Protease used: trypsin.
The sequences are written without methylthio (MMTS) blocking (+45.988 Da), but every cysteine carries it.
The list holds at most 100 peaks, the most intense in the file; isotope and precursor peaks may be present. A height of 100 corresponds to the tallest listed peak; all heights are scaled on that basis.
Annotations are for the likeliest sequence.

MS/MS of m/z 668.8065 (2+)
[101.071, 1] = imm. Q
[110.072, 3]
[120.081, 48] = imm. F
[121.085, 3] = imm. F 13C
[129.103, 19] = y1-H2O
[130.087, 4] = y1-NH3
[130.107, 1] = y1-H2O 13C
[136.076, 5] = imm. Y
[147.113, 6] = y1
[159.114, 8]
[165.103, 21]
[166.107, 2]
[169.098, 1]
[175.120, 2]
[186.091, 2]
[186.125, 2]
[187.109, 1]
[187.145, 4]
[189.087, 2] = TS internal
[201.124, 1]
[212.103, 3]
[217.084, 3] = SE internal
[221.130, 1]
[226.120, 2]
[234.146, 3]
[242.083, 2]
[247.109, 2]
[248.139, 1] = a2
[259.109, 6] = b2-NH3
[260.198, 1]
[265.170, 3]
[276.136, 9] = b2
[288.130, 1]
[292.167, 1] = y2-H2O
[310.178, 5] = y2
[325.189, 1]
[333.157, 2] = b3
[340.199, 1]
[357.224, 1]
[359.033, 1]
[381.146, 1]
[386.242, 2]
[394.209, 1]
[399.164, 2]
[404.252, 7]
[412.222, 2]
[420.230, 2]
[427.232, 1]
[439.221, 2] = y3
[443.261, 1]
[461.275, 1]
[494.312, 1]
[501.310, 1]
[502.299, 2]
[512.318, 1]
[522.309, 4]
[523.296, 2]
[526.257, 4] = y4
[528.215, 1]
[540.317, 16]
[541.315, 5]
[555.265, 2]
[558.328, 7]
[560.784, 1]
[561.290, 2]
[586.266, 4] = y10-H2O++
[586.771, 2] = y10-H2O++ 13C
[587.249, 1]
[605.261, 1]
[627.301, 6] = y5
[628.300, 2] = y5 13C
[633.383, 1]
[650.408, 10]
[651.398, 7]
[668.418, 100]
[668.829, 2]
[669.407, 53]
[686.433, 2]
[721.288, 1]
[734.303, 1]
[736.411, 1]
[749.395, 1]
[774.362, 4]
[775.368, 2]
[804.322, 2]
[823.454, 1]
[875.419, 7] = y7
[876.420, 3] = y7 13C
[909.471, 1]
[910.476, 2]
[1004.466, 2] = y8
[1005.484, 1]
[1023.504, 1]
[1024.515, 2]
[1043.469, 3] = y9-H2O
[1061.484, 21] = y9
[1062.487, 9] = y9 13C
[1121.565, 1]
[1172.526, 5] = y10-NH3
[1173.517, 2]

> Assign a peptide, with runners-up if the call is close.
1. FQGETFTSEYK (0.99)

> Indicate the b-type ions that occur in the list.
b2 and b3.

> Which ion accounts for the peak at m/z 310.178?
m/z: 310.178 | Ion: y2 | Description: the last 2 residues (YK), charge 1+

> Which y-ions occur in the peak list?
y1, y2, y3, y4, y5, y7, y8 and y9.